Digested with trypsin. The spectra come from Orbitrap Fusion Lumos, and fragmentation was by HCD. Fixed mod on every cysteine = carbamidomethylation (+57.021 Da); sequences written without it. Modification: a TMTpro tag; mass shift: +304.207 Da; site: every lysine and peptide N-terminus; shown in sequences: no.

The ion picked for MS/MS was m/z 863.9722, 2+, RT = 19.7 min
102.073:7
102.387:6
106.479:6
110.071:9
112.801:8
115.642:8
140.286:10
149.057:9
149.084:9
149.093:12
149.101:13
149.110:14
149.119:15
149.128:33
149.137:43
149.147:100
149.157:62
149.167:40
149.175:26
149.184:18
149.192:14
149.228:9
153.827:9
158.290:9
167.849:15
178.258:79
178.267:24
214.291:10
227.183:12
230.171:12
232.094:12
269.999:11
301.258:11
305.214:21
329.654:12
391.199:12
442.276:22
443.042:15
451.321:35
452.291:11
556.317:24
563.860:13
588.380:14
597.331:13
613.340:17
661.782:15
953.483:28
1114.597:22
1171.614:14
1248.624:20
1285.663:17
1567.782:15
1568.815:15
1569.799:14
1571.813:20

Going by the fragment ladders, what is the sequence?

The uncharged mass of the precursor at m/z 863.9722 (2+) is 1725.930 Da.

Beginning at water plus a proton (19.018), read the y ions from the C-terminus:
y1 451.321: +432.303 = K(+304.21)
y2 588.380: +137.059 = H
y 1114.597: +526.217 = a stretch of undetermined residues
y 1171.614: +57.017 = G
y 1285.663: +114.049 = N
From the last y ion to the whole peptide (MH+): 441.27 = H with the terminal +304.21

With a proton (1.007) as the starting point, the b ladder from the N-terminus reads:
b1 442.276: +441.269 = H with the terminal +304.21
b2 556.317: +114.041 = N
b3 613.340: +57.023 = G
b 953.483: +340.143 = a stretch of undetermined residues
What remains between the final b ion and the whole peptide (MH+, less water)? 755.44 = a stretch of undetermined residues

b 953.483 plus y 588.380 differs from the neutral mass plus two protons by 186.08 = W

From these steps alone: HNG{340.143}WHK.

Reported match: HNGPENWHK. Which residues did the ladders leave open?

PEN accounts for the 340.143 gap (calc. 340.138).
The whole peptide comes to 1725.920 Da, against 1725.930 measured.

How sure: 99%
Fragment assignments:
* 110.07 = immonium H
* 305.21 = cleaved tag
* 442.28 = b1
* 451.32 = y1
* 556.32 = b2
* 588.38 = y2
* 613.34 = b3
* 953.48 = b6
* 1114.60 = y6
* 1171.61 = y7
* 1285.66 = y8